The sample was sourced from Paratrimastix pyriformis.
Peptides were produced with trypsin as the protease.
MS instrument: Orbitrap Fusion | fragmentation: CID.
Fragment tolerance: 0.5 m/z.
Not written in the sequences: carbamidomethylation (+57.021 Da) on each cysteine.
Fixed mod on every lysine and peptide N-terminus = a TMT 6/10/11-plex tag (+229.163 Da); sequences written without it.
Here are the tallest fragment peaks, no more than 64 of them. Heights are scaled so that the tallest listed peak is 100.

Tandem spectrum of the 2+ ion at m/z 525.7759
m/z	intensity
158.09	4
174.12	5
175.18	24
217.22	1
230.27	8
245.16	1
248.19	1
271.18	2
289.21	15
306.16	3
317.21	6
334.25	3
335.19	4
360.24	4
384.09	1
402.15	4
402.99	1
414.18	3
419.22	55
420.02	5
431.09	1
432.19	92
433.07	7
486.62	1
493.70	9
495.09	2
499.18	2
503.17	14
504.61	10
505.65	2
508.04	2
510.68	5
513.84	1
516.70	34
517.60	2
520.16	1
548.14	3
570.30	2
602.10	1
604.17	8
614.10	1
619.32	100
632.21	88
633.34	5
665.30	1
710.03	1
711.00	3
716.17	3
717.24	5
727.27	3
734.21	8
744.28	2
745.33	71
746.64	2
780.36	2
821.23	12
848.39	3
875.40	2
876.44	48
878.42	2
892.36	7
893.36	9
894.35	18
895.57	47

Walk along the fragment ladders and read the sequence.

Precursor neutral mass is 1049.537 Da (m/z 525.7759, charge state 2+).

y ladder, starting at 19.018 for water plus a proton, read from the C-terminus:
y1 175.18: +156.16 = R
y2 306.16: +130.98 = M
y3 419.22: +113.06 = L/I
y5 619.32: +200.10 = tentatively A + E, or L/I + S, or T + V, order unknown
Beyond the last y ion, up to the whole peptide (MH+): 431.22 = tentatively A + M, or D + S, or T + T, after taking off the terminal +229.16, order unknown

b ions, from the N-terminus, starting at a proton (1.007):
b1 317.21: +316.20 = S with the terminal +229.16
b2 432.19: +114.98 = D
b3 503.17: +70.98 = A
b4 632.21: +129.04 = E
b5 745.33: +113.12 = L/I
b6 876.44: +131.11 = M
End of the b ladder to MH+ - H2O: 156.09 = R

SDAEIMR, calculated mass 1049.538 Da, is the peptide that was matched. These steps cannot tell L from I.

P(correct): 0.99
Identified fragments: 619.32: y5 | 432.19: b2 | 632.21: b4 | 745.33: b5 | 419.22: y3 | 876.44: b6 | 516.70: p-H2O++ | 175.18: y1 | 289.21: a1 | 503.17: b3 | 433.07: b2 isotope | 317.21: b1 | 633.34: b4 isotope | 158.09: y1-NH3 | 402.15: y3-NH3 | 306.16: y2 | 848.39: a6 | 414.18: b2-H2O | 727.27: b5-H2O | 402.99: y3-NH3 isotope